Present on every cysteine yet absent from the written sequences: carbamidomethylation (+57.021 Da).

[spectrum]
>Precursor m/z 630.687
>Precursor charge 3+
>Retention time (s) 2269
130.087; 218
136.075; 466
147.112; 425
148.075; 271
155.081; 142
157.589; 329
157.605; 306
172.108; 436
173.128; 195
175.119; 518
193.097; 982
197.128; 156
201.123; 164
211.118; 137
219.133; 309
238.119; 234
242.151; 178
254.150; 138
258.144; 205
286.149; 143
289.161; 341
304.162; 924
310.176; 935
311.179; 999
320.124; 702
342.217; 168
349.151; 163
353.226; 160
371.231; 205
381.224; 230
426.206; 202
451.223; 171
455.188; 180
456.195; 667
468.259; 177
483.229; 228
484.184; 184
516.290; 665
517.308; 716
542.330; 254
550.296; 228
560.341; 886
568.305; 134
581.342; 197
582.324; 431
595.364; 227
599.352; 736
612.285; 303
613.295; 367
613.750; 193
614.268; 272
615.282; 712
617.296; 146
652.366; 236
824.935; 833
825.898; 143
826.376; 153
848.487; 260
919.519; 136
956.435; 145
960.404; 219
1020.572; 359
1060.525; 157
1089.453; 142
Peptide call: LKPGVVHVIDVDRGEEK
Confidence: 0.50
Ion assignments: {"824.94": "y15++", "147.11": "y1", "550.30": "y15+++", "130.09": "y1-NH3", "258.14": "y2-H2O", "1060.53": "y9"}

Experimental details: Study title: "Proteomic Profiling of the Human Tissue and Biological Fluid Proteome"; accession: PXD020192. Taxonomy: Homo sapiens. Sample conditions: material: frontal cortex; clinical group: normal. The enzyme used for digestion was trypsin. Spectra were acquired by HCD fragmentation; the instrument was Q Exactive HF.